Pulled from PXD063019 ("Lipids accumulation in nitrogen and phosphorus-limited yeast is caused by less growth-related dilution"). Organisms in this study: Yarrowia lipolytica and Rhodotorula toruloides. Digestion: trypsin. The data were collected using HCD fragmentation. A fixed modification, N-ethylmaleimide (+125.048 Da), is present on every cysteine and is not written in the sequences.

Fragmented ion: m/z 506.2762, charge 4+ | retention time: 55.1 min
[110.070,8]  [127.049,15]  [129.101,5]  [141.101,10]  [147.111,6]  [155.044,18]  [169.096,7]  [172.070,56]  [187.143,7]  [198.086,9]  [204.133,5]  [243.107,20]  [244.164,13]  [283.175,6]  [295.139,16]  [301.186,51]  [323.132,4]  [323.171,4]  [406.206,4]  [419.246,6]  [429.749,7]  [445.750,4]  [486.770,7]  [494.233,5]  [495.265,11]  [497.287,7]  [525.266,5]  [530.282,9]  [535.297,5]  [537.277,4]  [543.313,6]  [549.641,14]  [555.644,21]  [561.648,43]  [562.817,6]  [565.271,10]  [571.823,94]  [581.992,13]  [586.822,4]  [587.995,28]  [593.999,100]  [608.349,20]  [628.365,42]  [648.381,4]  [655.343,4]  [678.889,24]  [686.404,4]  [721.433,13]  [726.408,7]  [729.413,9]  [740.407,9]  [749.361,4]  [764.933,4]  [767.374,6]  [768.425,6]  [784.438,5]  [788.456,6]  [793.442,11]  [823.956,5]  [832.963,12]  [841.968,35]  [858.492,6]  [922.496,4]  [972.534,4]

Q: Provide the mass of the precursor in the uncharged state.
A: Applying (m/z − 1.00728) × 4 yields 2021.076 Da.

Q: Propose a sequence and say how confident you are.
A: GNAPPGATTLGLNHLIGHPGK
Reliability: 0.99

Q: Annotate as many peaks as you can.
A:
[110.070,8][imm. H]  [127.049,15][none]  [129.101,5][y1-H2O]  [141.101,10][int(AP-CO)]  [147.111,6][y1]  [155.044,18][b2-NH3]  [169.096,7][int(AP)]  [172.070,56][b2]  [187.143,7][none]  [198.086,9][none]  [204.133,5][y2]  [243.107,20][b3]  [244.164,13][none]  [283.175,6][y3-H2O]  [295.139,16][none]  [301.186,51][y3]  [323.132,4][b4-NH3]  [323.171,4][int(APPG)]  [406.206,4][none]  [419.246,6][y12+++]  [429.749,7][y8++]  [445.750,4][y18++++]  [486.770,7][y9++]  [494.233,5][b6]  [495.265,11][y5]  [497.287,7][none]  [525.266,5][int(PPGATT)]  [530.282,9][none]  [535.297,5][none]  [537.277,4][a7]  [543.313,6][y10++]  [549.641,14][none]  [555.644,21][none]  [561.648,43][y17+++]  [562.817,6][none]  [565.271,10][b7]  [571.823,94][y11++]  [581.992,13][none]  [586.822,4][none]  [587.995,28][none]  [593.999,100][y18+++]  [608.349,20][y6]  [628.365,42][y12++]  [648.381,4][none]  [655.343,4][none]  [678.889,24][y13++]  [686.404,4][none]  [721.433,13][y7]  [726.408,7][none]  [729.413,9][y14++]  [740.407,9][none]  [749.361,4][b9-H2O]  [764.933,4][y15++]  [767.374,6][none]  [768.425,6][none]  [784.438,5][y16-H2O++]  [788.456,6][none]  [793.442,11][y16++]  [823.956,5][none]  [832.963,12][y17-H2O++]  [841.968,35][y17++]  [858.492,6][y8]  [922.496,4][none]  [972.534,4][y9]